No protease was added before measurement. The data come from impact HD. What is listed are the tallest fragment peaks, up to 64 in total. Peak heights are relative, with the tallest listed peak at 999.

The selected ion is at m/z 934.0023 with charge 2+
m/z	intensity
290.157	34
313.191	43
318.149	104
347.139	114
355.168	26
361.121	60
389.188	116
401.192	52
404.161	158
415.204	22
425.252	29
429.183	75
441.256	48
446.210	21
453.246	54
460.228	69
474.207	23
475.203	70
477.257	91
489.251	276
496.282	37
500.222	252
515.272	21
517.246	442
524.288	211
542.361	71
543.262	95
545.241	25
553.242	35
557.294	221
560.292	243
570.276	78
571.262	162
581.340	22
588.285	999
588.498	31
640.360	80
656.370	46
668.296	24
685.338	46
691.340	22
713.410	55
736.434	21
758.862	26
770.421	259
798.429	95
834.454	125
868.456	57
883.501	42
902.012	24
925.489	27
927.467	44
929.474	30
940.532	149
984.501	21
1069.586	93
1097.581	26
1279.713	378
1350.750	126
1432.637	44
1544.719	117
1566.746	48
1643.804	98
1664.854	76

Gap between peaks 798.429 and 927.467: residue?
The match is glutamate (E): gap 129.038, residue mass 129.043.

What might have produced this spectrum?
1. AQM(+15.99)GLAPLEGIGRPEQAL	0.99

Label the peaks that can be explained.
mz,ion
557.294,y5
713.410,y6
770.421,y7
883.501,y8
940.532,y9
1069.586,y10
1279.713,y12
640.360,y12++
1350.750,y13
834.454,y16++
347.139,b3
404.161,b4
517.246,b5
588.285,b6
685.338,b7
798.429,b8
927.467,b9
984.501,b10
1097.581,b11
1664.854,b16
868.456,b17++
313.191,y3-H2O
453.246,b5-CH4SO
500.222,b5-NH3
524.288,b6-CH4SO
570.276,b6-H2O
571.262,b6-NH3
668.296,b7-NH3
489.251,a5
560.292,a6
925.489,prec-NH3++
318.149,int(M(+15.99)GL)
355.168,int(PEQ)
389.188,int(M(+15.99)GLA)
446.210,int(QM(+15.99)GL)

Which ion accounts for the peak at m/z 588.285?
mz=588.285; ion=b6; description=the first 6 residues (AQMGLA), charge 1+

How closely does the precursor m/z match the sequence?
m/z (calc) = 933.9907; error = +12.4 ppm.

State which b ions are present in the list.
b3, b4, b5, b6, b7, b8, b9, b10, b11, b16 and b17.

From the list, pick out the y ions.
y5, y6, y7, y8, y9, y10, y12, y13 and y16.